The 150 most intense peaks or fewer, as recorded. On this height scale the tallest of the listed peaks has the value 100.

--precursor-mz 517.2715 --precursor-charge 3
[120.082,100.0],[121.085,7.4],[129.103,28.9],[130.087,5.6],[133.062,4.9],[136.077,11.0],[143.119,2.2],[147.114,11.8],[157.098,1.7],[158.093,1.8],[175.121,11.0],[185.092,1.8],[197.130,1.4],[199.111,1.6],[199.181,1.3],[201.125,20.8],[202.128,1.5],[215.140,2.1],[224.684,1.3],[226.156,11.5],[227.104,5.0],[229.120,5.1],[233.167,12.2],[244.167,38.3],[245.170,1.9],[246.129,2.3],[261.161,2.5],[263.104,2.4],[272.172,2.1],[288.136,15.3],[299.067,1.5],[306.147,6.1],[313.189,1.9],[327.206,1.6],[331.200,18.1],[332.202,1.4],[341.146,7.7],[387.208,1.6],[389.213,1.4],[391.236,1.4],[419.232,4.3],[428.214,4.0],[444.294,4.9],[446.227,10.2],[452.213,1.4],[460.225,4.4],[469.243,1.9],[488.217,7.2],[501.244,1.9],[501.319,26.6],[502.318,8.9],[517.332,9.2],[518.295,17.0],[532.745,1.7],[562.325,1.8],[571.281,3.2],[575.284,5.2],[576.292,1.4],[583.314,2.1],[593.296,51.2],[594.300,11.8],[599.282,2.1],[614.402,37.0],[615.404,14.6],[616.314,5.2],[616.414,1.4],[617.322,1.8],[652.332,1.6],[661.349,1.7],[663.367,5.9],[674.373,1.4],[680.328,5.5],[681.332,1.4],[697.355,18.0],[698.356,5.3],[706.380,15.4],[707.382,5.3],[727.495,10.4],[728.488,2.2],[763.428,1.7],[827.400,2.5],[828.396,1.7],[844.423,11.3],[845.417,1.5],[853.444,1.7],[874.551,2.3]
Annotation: F immonium (120.082) | F immonium+i (121.085) | y1-H2O (129.103) | y1-NH3 (130.087) | y1 (147.114) | y3-H2O^2 (157.098) | int SP (185.092) | int PE-CO (199.111) | a2 (201.125) | a2+i (202.128) | y2-H2O (226.156) | int PE (227.104) | b2 (229.120) | int FL-CO (233.167) | y2 (244.167) | y2+i (245.170) | int FL (261.161) | int FD (263.104) | y3-H2O (313.189) | y3 (331.200) | y3+i (332.202) | int PEN (341.146) | y4-H2O (428.214) | y4 (446.227) | int KPEN (469.243) | int PENF (488.217) | y5-H2O (575.284) | y5-H2O+i (576.292) | b5 (583.314) | y5 (593.296) | y5+i (594.300) | y11^2 (661.349) | b6-NH3 (680.328) | b6-NH3+i (681.332) | b6 (697.355) | b6+i (698.356) | y6 (706.380) | y6+i (707.382) | b7-NH3 (827.400) | b7-NH3+i (828.396) | b7 (844.423) | y7 (853.444)
Plausible peptides:
1. DLKPENFLFDSPK, high, 99%
Formula: C72H108N16O22
Calculated mass: 1548.7824 Da
Intensity explained: 65%
Cleavages seen: 9 of 12
Measured neutral mass: 1548.793 Da

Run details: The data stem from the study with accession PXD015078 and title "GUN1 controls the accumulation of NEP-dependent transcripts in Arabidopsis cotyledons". Sample from Arabidopsis thaliana. The sample: strain: Col-0; genotype: wild type; material: seedlings (cotyledons); treatment: lincomycin; time: 6 days after sowing; extract: soluble protein fraction. Digestion enzyme: trypsin. The mass spectrometer was Q Exactive.